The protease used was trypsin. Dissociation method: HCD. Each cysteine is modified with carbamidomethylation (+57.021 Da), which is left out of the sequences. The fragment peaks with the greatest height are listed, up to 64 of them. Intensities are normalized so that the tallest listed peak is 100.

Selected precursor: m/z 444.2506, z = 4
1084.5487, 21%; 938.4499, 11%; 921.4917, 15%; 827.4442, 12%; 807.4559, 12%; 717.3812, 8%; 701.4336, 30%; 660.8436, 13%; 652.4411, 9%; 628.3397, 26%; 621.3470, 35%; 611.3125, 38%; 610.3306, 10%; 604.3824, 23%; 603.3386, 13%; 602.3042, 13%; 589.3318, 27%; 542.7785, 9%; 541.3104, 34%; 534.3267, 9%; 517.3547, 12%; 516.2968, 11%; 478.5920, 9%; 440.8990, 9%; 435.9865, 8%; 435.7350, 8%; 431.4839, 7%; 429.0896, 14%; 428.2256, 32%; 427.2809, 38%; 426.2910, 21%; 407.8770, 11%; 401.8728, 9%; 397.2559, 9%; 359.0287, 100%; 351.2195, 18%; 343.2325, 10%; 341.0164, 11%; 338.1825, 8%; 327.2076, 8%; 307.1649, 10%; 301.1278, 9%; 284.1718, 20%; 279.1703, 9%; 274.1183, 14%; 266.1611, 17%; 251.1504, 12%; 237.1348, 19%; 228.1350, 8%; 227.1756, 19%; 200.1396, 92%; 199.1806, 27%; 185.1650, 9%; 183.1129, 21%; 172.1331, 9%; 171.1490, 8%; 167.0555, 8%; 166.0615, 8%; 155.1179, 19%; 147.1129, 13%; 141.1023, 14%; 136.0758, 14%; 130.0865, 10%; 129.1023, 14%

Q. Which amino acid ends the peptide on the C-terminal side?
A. Lysine, symbol K.

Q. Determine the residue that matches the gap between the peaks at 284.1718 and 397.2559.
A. Between the peaks lies a gap of 113.0841, matching leucine or isoleucine (L/I), for which the residue mass is 113.0841.

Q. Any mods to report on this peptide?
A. No, none.

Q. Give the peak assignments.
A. 147.1129 y1 +K, 284.1718 y2 +H, 397.2559 y3 +L, 621.3470 y5 +SH, 807.4559 y7 +SV, 921.4917 y8 +N, 1084.5487 y9 +Y, 542.7785 y9 2+, 611.3125 y10 2+ +H, 407.8770 y10 3+, 660.8436 y11 2+ +V, 440.8990 y11 3+, 717.3812 y12 2+ +L, 478.5920 y12 3+, 516.2968 y13 3+ +L, 228.1350 b2 +NI, 129.1023 y1-H2O, 130.0865 y1-NH3, 266.1611 y2-H2O, 603.3386 y5-H2O, 602.3042 y10-H2O 2+, 200.1396 a2, 338.1825 internal SHL, 136.0758 imm Y

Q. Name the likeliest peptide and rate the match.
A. NILLVHYNSVSHLHK
Probability correct: 99%

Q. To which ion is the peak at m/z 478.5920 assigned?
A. m/z: 478.5920 | Ion: y12 3+ | Description: the last 12 residues (LVHYNSVSHLHK), charge 3+

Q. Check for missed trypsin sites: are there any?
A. Missed cleavages: none.

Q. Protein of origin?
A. Zinc finger homeobox protein 2 (ZFHX2, Q9C0A1), residues 1204 to 1218 (shared; other genes: 2).